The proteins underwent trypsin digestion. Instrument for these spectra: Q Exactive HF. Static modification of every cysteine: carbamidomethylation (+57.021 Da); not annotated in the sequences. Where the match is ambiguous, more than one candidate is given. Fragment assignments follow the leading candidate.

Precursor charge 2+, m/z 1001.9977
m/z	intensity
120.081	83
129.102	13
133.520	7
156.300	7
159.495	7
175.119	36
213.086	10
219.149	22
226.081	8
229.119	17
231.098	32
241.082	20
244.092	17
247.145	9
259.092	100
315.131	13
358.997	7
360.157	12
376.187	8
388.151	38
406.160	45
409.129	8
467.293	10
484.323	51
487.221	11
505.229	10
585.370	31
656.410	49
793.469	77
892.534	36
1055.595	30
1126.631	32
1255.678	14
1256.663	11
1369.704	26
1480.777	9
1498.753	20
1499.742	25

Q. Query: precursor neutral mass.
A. First m/z − 1.00728, then × 2: 2001.981 Da.

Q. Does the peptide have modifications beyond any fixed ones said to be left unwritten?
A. No.

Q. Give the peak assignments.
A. 175.12 -> y1, 484.32 -> y4, 585.37 -> y5, 656.41 -> y6, 793.47 -> y7, 892.53 -> y8, 1055.60 -> y9, 1126.63 -> y10, 1255.68 -> y11, 1369.70 -> y12, 1498.75 -> y13, 259.09 -> b2, 406.16 -> b3, 505.23 -> b4, 467.29 -> y4-NH3, 241.08 -> b2-H2O, 388.15 -> b3-H2O, 487.22 -> b4-H2O, 231.10 -> a2, 219.15 -> int(FV-CO), 226.08 -> int(EN-H2O), 229.12 -> int(VE), 244.09 -> int(EN), 247.15 -> int(FV), 315.13 -> int(NEA), 376.19 -> int(EFV), 120.08 -> immonium F

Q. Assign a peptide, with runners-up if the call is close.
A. EEFVENEAYVHATPVIR
Estimated confidence: 99%